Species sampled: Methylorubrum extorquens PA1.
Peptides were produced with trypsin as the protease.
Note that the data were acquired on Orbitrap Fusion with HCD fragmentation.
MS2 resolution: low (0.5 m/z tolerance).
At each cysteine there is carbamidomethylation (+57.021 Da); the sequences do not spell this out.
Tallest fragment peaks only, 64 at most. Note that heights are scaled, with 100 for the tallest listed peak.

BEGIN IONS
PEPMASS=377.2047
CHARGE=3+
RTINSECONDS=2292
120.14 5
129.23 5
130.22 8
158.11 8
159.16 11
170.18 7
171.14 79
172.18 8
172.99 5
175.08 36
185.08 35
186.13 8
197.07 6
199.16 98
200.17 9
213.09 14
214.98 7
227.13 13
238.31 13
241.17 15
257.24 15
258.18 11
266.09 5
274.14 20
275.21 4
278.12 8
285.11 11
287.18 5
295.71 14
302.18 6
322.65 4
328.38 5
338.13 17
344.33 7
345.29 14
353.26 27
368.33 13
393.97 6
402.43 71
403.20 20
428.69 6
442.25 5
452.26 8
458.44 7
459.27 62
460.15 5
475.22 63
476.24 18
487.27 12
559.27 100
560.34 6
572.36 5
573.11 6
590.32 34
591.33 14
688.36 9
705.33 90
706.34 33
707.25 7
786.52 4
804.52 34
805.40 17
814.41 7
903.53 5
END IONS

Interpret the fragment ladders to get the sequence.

The precursor is at m/z 377.2047, its charge is 3+, and its neutral mass is 1128.592 Da.

Stepping through the y ions from the C-terminus, beginning from water plus a proton (19.018):
y1 175.08: +156.06 = R
y2 338.13: +163.05 = Y
y3 475.22: +137.09 = H
y4 590.32: +115.10 = D
y5 705.33: +115.01 = D
y6 804.52: +99.19 = V
y7 903.53: +99.01 = V
Last y ion to whole peptide (MH+): 226.07 = a gap that could be E + P, or L/I + L/I

Reading, N- to C-terminus: [gap 226.07]VVDDHYR (unresolved stretches are given as masses).

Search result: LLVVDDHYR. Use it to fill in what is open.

Gap 226.07 -> LL (226.168)
Its calculated mass is 1128.593 Da, and the precursor gives 1128.592.

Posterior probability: 0.99
Fragment assignments:
* 158.11 = y1-NH3
* 175.08 = y1
* 199.16 = a2
* 213.09 = b4++
* 227.13 = b2
* 238.31 = y3++
* 295.71 = y4++
* 328.38 = b6++
* 338.13 = y2
* 353.26 = y5++
* 402.43 = y6++
* 452.26 = y7++
* 475.22 = y3
* 476.24 = y3 isotope
* 590.32 = y4
* 591.33 = y4 isotope
* 705.33 = y5
* 706.34 = y5 isotope
* 804.52 = y6
* 805.40 = y6 isotope
* 903.53 = y7